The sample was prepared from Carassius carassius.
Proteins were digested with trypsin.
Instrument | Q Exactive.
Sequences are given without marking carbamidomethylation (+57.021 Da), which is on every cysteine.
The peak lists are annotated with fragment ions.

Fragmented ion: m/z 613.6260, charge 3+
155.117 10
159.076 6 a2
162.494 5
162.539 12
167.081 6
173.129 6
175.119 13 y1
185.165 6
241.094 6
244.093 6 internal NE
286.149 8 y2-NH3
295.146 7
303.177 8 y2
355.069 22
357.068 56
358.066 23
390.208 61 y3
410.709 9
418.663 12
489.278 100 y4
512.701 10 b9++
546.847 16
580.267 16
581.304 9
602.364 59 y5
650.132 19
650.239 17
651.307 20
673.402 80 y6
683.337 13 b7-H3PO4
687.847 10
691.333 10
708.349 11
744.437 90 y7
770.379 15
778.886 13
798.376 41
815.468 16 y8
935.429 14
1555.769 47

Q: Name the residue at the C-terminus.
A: The residue is arginine (R).

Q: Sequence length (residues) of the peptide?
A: Number of residues: 17.

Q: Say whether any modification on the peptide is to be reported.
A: Modified: yes (phosphorylation on S3).

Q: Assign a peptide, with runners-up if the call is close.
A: GES[+79.9663]VEKANEAAALVSQR 0.99